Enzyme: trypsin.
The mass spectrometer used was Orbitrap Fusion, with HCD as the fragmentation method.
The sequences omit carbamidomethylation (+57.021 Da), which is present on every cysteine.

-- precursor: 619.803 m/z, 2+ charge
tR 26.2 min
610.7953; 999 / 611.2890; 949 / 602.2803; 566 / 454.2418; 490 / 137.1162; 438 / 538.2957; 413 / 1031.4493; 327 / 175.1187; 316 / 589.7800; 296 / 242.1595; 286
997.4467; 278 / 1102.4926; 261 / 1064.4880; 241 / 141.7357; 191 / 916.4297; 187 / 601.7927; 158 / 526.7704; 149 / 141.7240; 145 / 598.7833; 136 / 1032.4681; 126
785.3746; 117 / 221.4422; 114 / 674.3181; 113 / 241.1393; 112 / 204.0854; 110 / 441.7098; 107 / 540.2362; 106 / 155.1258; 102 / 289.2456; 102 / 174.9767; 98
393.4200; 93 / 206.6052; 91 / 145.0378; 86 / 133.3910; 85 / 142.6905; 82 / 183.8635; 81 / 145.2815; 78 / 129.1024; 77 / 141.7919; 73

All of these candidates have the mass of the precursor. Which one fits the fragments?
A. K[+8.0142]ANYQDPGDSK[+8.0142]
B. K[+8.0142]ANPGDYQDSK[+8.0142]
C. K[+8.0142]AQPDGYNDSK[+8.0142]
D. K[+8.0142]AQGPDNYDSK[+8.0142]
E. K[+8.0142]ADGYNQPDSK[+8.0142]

Option: E; peptide: K[+8.0142]ADGYNQPDSK[+8.0142].

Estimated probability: 0.99
Peaks accounted for:
| m/z | ion |
|---|---|
| 137.12 | y1-H2O |
| 155.13 | y1 |
| 242.16 | y2 |
| 441.71 | b8++ |
| 454.24 | y4 |
| 610.80 | prec-H2O++ |
| 611.29 | prec-NH3++ |
| 785.37 | b7 |
| 916.43 | y8 |
| 997.45 | b9 |
| 1031.45 | y9 |
| 1102.49 | y10 |